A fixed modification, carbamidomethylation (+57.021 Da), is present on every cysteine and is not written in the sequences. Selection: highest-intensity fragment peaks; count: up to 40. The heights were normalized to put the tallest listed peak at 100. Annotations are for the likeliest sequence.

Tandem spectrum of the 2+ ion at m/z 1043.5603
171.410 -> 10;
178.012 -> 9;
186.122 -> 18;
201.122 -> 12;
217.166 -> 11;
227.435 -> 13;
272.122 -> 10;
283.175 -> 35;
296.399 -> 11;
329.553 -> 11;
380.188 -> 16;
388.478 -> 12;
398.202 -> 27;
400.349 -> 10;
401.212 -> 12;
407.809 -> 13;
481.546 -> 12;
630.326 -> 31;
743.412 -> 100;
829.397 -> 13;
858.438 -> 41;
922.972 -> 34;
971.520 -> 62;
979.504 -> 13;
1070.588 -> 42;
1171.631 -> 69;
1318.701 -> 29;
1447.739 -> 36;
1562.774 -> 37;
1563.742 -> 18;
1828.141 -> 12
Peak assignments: 630.326: y6 | 743.412: y7 +L | 858.438: y8 +D | 971.520: y9 +I | 1070.588: y10 +V | 1171.631: y11 +T | 1318.701: y12 +F | 1447.739: y13 +E | 1562.774: y14 +D | 922.972: y17++ +PGK | 979.504: y18++ +L | 186.122: y1-NH3 | 201.122: internal TV | 283.175: internal PGK | 398.202: internal PGKD
Peptide matches:
  KLPGKDEFTVIDLGNNAAR(+28.03), probability 80%
Neutral mass: 2085.106 Da

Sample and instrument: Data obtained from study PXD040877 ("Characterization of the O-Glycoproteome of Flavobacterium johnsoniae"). Sample organism: Flavobacterium johnsoniae UW101. The sample: strain: UW101; material: soluble fraction; extract: SDS-PAGE gel bands, trypsin digest. Enzyme: trypsin. Instrument | Orbitrap Fusion Lumos.